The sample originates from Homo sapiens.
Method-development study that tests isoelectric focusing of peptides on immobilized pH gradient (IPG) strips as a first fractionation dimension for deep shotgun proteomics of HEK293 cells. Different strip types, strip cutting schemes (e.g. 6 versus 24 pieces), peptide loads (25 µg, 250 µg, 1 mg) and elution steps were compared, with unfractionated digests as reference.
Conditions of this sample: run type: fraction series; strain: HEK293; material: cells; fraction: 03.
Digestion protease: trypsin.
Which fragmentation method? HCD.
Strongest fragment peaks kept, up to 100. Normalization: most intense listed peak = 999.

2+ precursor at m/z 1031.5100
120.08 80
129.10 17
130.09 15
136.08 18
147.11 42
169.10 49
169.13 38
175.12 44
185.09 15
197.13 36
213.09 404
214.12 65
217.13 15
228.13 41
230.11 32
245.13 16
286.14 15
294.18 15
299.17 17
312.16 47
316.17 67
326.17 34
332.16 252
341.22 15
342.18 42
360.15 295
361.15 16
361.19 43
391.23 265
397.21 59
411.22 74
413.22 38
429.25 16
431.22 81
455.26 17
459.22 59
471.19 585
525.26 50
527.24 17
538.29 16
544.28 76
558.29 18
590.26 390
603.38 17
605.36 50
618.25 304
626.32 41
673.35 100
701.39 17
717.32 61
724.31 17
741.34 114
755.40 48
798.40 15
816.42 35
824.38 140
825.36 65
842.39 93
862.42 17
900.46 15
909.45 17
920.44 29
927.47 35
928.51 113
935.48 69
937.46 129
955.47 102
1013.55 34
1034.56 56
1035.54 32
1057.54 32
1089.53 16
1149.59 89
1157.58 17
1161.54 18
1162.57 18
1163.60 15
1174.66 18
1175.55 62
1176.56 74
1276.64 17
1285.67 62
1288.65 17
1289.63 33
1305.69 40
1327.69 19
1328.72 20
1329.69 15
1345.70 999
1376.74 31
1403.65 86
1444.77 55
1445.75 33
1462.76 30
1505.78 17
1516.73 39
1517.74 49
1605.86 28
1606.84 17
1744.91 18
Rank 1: [-17.0265]-QFPDFVPVDVNTDTIPFK - 99%
PTMs: cyclisation to pyroglutamate on the N-terminus
Calculated monoisotopic mass: 2061.0095 Da
Mass error: -2.0 ppm
Explained intensity: 52%
Backbone bonds with an ion: 10 of 17
Neutral mass: 2061.005 Da
Assigned peaks:
120.08: imm. F
129.10: y1-H2O
130.09: y1-NH3
147.11: y1
294.18: y2
312.16: internal-PVD
360.15: internal-FPD
391.23: y3
411.22: internal-VPVD
459.22: internal-PDFV
471.19: b4
525.26: internal-PVDVN
590.26: a5
605.36: y5
618.25: b5
626.32: internal-PVDVNT
673.35: y12++
717.32: b6
935.48: y8
1034.56: y9
1149.59: y10
1327.69: y12-H2O
1345.70: y12
1444.77: y13